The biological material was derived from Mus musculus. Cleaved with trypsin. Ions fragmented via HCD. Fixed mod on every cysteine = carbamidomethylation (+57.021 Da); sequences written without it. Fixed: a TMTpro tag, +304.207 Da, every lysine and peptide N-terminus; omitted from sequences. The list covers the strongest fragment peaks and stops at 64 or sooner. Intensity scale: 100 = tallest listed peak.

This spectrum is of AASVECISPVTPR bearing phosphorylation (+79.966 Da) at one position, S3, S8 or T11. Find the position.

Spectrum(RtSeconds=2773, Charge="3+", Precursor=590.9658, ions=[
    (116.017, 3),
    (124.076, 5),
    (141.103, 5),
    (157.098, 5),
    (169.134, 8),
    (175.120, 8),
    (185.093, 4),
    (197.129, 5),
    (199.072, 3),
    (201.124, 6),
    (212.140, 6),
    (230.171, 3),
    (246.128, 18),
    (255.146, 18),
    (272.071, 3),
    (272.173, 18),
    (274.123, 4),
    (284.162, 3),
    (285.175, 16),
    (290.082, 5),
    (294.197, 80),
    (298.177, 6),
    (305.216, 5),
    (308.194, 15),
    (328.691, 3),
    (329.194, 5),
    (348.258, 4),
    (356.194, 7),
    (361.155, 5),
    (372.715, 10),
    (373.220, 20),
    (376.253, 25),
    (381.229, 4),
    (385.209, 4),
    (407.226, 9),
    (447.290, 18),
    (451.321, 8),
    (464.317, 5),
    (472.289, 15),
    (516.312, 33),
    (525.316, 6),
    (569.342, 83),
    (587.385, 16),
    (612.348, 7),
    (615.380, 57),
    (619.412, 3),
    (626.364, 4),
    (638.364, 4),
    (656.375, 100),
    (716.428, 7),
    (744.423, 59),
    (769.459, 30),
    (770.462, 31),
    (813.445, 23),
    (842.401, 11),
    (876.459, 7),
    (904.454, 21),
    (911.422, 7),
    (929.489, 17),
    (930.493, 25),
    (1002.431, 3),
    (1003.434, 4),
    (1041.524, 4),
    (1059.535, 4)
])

Site = S3; peptide = AAS[+79.9663]VECISPVTPR. The observation of y6 at 656.375, y7 at 769.459 and y8 at 929.489 is consistent with S3 and inconsistent with S8. On the basis of y5 at 569.342, y6 at 656.375 and y7 at 769.459, the site that fits is S3, not T11.

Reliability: 99%
Labelled peaks:
175.120  y1
272.173  y2
373.220  y3
472.289  y4
569.342  y5
285.175  y5(2+)
656.375  y6
328.691  y6(2+)
769.459  y7
929.489  y8
376.253  b1
447.290  b2
842.401  b5
1002.431  b6
255.146  y2-NH3
356.194  y3-NH3
638.364  y6-H2O
516.312  b3-H3PO4
615.380  b4-H3PO4
744.423  b5-H3PO4
904.454  b6-H3PO4
348.258  a1
157.098  int. SP-CO
169.134  int. PV-CO
185.093  int. SP
197.129  int. PV
201.124  int. IS
246.128  int. CI-CO
272.071  int. EC-H2O
274.123  int. CI
284.162  int. SPV
290.082  int. EC
298.177  int. ISP
361.155  int. CIS
385.209  int. SPVT
305.216  cleaved tag
1003.434  b6 isotope